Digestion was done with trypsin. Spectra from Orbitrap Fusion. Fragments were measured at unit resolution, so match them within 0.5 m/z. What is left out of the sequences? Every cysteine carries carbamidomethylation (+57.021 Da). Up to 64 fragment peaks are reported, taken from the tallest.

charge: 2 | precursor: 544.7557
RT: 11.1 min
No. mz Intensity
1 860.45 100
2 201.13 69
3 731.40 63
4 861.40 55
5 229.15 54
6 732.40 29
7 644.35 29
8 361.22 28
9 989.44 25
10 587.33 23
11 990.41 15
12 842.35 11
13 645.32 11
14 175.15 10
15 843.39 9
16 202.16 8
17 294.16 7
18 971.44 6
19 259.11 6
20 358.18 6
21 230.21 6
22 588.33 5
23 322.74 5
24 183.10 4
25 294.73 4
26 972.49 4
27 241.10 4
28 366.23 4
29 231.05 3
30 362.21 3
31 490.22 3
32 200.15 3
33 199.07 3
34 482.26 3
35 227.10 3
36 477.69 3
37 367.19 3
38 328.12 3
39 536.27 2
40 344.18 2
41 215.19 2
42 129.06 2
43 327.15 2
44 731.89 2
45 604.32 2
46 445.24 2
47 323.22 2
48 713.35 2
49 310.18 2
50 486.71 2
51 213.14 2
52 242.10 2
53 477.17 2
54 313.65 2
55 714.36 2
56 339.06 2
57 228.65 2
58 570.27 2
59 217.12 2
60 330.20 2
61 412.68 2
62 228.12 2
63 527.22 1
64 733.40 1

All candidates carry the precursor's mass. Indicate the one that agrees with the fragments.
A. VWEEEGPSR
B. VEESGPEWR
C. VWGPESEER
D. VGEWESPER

B
Matching the b and y ions to the spectrum gives 2 for A, 14 for B, 2 for C and 2 for D.

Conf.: near certain, 99%
Fragment matches: 175.15 (y1); 361.22 (y2); 490.22 (y3); 587.33 (y4); 294.16 (y4^2); 644.35 (y5); 322.74 (y5^2); 731.40 (y6); 366.23 (y6^2); 860.45 (y7); 989.44 (y8); 229.15 (b2); 358.18 (b3); 445.24 (b4); 344.18 (y2-NH3); 842.35 (y7-H2O); 971.44 (y8-H2O); 201.13 (a2); 330.20 (a3); 362.21 (y2 M+1); 588.33 (y4 M+1); 645.32 (y5 M+1); 861.40 (y7 M+1); 990.41 (y8 M+1)